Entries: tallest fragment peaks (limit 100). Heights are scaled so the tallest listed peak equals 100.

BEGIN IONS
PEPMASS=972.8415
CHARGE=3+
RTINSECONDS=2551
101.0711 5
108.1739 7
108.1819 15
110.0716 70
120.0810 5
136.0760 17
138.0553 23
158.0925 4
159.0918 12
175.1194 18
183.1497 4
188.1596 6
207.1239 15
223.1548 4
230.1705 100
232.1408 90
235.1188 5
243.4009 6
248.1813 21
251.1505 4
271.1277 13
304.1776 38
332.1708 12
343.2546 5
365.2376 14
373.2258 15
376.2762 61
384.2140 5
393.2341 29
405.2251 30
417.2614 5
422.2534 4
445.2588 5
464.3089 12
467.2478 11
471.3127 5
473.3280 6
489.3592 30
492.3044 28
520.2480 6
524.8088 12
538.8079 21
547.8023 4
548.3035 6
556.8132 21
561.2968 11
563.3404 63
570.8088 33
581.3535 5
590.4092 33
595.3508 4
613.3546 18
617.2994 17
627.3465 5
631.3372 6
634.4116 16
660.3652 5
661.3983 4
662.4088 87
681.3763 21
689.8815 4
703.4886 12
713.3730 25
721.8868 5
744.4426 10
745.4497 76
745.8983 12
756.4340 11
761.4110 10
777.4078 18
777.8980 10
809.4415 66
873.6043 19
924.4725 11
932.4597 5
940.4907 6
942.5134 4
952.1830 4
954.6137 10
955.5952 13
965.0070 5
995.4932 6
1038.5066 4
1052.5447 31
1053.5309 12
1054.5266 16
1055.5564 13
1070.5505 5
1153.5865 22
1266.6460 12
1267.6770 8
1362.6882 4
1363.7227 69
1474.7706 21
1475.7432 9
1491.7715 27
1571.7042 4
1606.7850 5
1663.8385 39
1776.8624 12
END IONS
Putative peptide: (+229.16)-YVAVM(+15.99)PPHIGDQPLTGAYTVTLDGR - 99%
Precursor error: -0.9 ppm | Explained intensity: 63% | Cleavages seen: 19 of 24 | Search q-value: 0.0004 | Protein match: Flavin reductase (NADPH) (BLVRB, P30043) | Protein's organism: Homo sapiens | Measured neutral mass: 2915.503 Da | Residues the ladder does not order: P6-H8, G16-A17, T21-D23
Fragment annotation:
m/z 101.0711: immonium Q
m/z 110.0716: immonium H
m/z 136.0760: immonium Y
m/z 158.0925: y1-NH3
m/z 175.1194: y1
m/z 207.1239: int. PH-CO
m/z 223.1548: int. HI-CO
m/z 230.1705: cleaved tag
m/z 232.1408: y2
m/z 235.1188: int. PH
m/z 251.1505: int. HI
m/z 332.1708: int. PPH
m/z 365.2376: a1
m/z 393.2341: b1
m/z 405.2251: int. PHIG
m/z 445.2588: int. PPHI
m/z 464.3089: a2
m/z 492.3044: b2
m/z 520.2480: int. PHIGD
m/z 561.2968: y5
m/z 563.3404: b3
m/z 570.8088: b8^2
m/z 627.3465: b9^2
m/z 634.4116: a4
m/z 660.3652: y6
m/z 662.4088: b4
m/z 713.3730: b11^2
m/z 745.4497: b5-CH4SO
m/z 761.4110: y7
m/z 777.4078: b12^2
m/z 809.4415: b5
m/z 924.4725: y8
m/z 1052.5447: y10
m/z 1054.5266: y20^2
m/z 1153.5865: y11
m/z 1266.6460: y12
m/z 1362.6882: b24-H2O^2
m/z 1363.7227: y13
m/z 1474.7706: y14-NH3
m/z 1491.7715: y14
m/z 1606.7850: y15
m/z 1663.8385: y16

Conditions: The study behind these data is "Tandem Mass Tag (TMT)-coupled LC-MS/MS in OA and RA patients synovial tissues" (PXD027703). Biological source: Homo sapiens. Recorded for this sample: run type: fraction series; material: synovial tissue; mixed groups: rheumatoid arthritis pools and osteoarthritis pools; extract: high pH reversed-phase peptide fraction. Enzymatic digestion was performed using trypsin. Setup: Q Exactive, HCD.